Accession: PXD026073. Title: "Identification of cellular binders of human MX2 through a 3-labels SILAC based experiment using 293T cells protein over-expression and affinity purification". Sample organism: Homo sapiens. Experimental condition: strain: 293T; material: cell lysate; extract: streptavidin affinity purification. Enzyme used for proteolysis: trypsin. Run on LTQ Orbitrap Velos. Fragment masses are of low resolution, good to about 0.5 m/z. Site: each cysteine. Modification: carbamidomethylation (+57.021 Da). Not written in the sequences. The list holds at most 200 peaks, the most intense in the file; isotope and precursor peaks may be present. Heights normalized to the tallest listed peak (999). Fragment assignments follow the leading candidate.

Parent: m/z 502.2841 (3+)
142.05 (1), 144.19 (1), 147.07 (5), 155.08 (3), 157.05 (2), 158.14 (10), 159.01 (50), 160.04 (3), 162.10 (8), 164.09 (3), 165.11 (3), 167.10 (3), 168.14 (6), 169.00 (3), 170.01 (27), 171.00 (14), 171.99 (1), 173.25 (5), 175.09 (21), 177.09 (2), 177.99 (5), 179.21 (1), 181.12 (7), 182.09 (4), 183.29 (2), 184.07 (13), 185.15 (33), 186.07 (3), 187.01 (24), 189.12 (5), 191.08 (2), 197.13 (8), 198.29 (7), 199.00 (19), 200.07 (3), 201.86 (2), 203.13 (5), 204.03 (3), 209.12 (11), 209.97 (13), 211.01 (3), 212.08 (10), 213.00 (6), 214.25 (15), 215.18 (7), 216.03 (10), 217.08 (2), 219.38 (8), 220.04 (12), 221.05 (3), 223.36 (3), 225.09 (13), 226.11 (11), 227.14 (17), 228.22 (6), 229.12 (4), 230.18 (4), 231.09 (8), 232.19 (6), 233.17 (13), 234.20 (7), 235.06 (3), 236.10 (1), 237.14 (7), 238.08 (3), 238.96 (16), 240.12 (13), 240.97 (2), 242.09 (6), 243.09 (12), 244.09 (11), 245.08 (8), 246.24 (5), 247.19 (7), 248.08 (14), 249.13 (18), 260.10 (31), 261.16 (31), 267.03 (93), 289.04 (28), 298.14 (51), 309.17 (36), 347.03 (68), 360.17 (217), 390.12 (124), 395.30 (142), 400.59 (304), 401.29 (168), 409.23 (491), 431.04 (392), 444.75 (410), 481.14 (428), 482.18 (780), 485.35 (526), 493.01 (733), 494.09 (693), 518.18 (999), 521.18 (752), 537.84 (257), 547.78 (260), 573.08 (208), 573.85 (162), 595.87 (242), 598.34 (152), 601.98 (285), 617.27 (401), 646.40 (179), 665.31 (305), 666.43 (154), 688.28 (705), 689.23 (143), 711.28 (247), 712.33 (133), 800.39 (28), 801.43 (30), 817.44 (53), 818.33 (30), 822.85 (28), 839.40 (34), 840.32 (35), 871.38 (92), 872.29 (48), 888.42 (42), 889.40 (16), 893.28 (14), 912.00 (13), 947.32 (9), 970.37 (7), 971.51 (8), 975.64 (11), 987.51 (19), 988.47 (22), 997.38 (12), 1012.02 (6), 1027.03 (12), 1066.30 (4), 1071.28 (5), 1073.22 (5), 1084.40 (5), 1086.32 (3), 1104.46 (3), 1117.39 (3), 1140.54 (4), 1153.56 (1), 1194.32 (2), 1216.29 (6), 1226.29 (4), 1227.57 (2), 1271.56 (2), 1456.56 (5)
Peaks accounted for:
175.09	y1
260.10	y5++
289.04	y2
298.14	b2-NH3
309.17	y6++
360.17	y3
401.29	y8++
409.23	b6++
431.04	y4
444.75	b7++
485.35	b8-H2O++
518.18	y5
537.84	b9++
573.08	b10++
595.87	y11++
617.27	y6
688.28	y7
689.23	y7 iso1
800.39	b6-NH3
801.43	y8
817.44	b6
818.33	b6 iso1
871.38	b7-NH3
872.29	b7-NH3 iso1
888.42	b7
889.40	b7 iso1
Suggested sequence: WKKNFIAVSAANR (confidence 99%)
Monoisotopic mass: 1503.8310 Da
Mass error: -0.4 ppm
Share of listed intensity explained: 45%
Backbone bonds with an ion: 9 of 12
Species: Homo sapiens
Precursor neutral mass: 1503.830 Da